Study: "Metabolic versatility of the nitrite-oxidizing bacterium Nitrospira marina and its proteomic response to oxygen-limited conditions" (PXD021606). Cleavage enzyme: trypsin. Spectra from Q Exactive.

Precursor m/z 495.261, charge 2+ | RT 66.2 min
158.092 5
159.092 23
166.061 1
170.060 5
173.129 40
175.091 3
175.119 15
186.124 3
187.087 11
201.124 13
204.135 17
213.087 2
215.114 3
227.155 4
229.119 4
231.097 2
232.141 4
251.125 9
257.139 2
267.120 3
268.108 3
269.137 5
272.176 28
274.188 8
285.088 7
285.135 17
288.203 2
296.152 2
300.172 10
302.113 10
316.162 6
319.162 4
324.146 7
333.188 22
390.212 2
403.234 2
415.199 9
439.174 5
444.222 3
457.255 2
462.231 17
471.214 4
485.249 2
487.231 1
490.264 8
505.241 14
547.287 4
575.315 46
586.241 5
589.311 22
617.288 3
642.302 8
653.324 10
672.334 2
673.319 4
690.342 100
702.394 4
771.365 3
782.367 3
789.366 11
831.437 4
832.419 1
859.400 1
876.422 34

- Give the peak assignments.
  y1 +R 175.119
y2 +G 232.141
y3 +T 333.188
y4 +E 462.231
y5 +I 575.315
y6 +D 690.342
y7 +W 876.422
b2 +IW 300.172
b3 +D 415.199
y1-NH3 158.092
y2-NH3 215.114
y3-NH3 316.162
y4-H2O 444.222
y6-H2O 672.334
y6-NH3 673.319
y7-NH3 859.400
a2 272.176
internal-DI-CO 201.124
internal-ET-H2O 213.087
internal-DI 229.119
internal-ET 231.097
internal-WD 302.113
immonium W 159.092

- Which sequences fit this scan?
  IWDIETGR (0.90)

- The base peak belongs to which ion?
  m/z 690.342 is assigned as y6, that is, the last 6 residues (DIETGR), charge 1+.

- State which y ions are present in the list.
  y1, y2, y3, y4, y5, y6 and y7.